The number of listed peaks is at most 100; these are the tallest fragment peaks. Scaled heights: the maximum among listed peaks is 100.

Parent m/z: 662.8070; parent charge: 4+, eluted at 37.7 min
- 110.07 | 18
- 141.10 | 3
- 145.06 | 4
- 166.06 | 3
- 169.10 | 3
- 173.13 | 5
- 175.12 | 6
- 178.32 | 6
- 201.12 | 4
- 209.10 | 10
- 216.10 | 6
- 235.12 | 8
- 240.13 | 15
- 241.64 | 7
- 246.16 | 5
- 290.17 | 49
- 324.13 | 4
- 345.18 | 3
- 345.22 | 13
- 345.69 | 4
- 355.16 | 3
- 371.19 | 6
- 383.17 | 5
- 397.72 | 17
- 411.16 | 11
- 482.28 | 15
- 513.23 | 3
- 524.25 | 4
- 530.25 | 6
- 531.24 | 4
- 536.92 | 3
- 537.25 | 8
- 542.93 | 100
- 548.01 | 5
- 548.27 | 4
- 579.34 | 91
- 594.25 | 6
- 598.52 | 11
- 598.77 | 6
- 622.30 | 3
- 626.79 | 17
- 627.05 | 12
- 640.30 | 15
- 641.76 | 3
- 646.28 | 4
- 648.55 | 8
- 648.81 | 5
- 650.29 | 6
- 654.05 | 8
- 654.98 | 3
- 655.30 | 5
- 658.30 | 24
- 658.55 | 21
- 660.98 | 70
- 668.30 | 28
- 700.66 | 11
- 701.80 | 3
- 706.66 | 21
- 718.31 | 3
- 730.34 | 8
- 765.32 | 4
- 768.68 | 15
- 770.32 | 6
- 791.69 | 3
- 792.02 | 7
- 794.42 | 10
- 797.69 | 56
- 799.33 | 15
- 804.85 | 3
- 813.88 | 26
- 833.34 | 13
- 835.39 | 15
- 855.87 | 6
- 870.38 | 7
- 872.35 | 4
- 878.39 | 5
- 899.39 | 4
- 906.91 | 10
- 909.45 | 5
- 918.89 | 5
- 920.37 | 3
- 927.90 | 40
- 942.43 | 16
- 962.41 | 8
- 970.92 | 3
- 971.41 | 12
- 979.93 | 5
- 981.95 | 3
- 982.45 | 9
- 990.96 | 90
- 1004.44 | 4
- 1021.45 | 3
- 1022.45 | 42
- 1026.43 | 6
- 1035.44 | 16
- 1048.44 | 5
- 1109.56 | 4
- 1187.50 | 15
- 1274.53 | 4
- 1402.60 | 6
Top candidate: GSLSDAHPAADMRDDSLDSQPHVAR
Confidence in the match: confident, 99%
Molecular formula: C107H170N36O41S; Share of listed intensity explained: 83%; Bonds covered: 20 of 24; Species: Rhodotorula toruloides; Stretches of unproven order: A10-D11, M12-R13, S16-L17
Peak identities: imm H = 110.07, int(PA-CO) = 141.10, b2 = 145.06, int(PA) = 169.10, int(SL-CO) = 173.13, y1 = 175.12, int(SL) = 201.12, int(AH) = 209.10, int(SQ) = 216.10, int(HP) = 235.12, b3-H2O = 240.13, y4^2 = 241.64, y2 = 246.16, y5^2 = 290.17, int(DAH) = 324.13, b4 = 345.18, y3 = 345.22, y6-NH3^2 = 345.69, int(PAAD) = 355.16, y7^2 = 397.72, int(SDAH) = 411.16, y4 = 482.28, b6-H2O = 513.23, b6 = 531.24, y14^3 = 542.93, y5 = 579.34, y22^4 = 598.52, y22^4 M+1 = 598.77, y23^4 = 626.79, y23^4 M+1 = 627.05, a7 = 640.30, y24^4 = 648.55, b7-H2O = 650.29, b13^2 = 655.30, parent-H2O^4 = 658.30, parent-NH3^4 = 658.55, y18^3 = 660.98, b7 = 668.30, y19^3 = 706.66, y20^3 = 730.34, b15^2 = 770.32, y7 = 794.42, y22^3 = 797.69, y14^2 = 813.88, y23^3 = 835.39, b17^2 = 870.38, y16^2 = 906.91, y8 = 909.45, b18-H2O^2 = 918.89, b18^2 = 927.90, y17^2 = 942.43, b19-H2O^2 = 962.41, b19^2 = 971.41, y18-H2O^2 = 981.95, y18-NH3^2 = 982.45, y18^2 = 990.96, b11-H2O = 1004.44, b11 = 1022.45, b20-H2O^2 = 1026.43, b20^2 = 1035.44, y10 = 1109.56

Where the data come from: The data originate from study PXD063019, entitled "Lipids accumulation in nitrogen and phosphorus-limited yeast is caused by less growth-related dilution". Species listed for the study: Yarrowia lipolytica and Rhodotorula toruloides. Recorded for this sample: strain: IFO0880; material: cells; method: label-free data-dependent acquisition, Orbitrap Fusion Lumos. Proteins were proteolysed with trypsin. Fragmentation type: HCD.